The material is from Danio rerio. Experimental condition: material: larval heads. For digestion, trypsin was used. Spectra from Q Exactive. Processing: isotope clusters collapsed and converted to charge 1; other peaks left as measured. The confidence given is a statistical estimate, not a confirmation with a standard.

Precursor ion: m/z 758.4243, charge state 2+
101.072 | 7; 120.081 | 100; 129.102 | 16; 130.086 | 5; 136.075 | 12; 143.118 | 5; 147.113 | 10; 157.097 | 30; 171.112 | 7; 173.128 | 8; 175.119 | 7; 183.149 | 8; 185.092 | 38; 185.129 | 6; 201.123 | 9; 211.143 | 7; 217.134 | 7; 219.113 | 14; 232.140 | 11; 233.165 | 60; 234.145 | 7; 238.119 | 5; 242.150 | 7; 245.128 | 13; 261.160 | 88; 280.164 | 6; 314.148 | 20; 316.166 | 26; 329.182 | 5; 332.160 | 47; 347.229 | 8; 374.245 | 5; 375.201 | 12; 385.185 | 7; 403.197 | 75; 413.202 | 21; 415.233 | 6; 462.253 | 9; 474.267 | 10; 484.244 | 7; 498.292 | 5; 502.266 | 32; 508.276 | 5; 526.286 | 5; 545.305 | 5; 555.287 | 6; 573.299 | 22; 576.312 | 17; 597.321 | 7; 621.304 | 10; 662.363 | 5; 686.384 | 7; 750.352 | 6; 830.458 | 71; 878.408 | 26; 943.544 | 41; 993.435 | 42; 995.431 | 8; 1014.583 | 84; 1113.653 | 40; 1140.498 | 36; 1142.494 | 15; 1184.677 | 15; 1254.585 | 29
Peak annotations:
* 120.081 = immonium F
* 1014.583 = y10+
* 403.197 = b4+
* 830.458 = y8+
* 332.160 = b3+
* 943.544 = y9+
* 1113.653 = y11+
* 185.092 = b2+
* 502.266 = b5+
* 157.097 = a2+
* 316.166 = int(PFA)
* 573.299 = b6+
* 413.202 = int(PSLD)
* 314.148 = b3-H2O+
* 129.102 = y1-H2O+
* 1184.677 = y12+
* 219.113 = int(FA)
* 245.128 = int(PF)
* 375.201 = a4+
* 147.113 = y1+
* 474.267 = a5+
* 462.253 = y4+
* 201.123 = int(SL)
* 347.229 = y3+
* 173.128 = int(SL-CO)
* 242.150 = int(AVA)
* 217.134 = int(PF-CO)
* 686.384 = b7+
* 171.112 = int(AV)
* 234.145 = y2+
* 385.185 = b4-H2O+
* 415.233 = int(PFAV)
* 555.287 = b6-H2O+
* 185.129 = int(AI)
* 662.363 = y6+
* 130.086 = y1-NH3+
* 526.286 = int(PSLDL)
* 545.305 = a6+
* 143.118 = int(AV-CO)
Peptide matches:
* SPFAVAIAPSLDLSK - confident
PTMs: none | Formula: C70H114N16O21 | Theoretical neutral mass: 1514.8344 Da | Precursor mass error: -0.3 ppm | Explained intensity: 67% | Backbone bonds with an ion: 11 of 14 | Protein match: Filamin-A isoform X1 (flna, A0A8M3AYA1) | Position in protein: 963-977 | Taxon: Danio rerio | Stretches of unproven order: S1-P2, A8-P9, S10-L11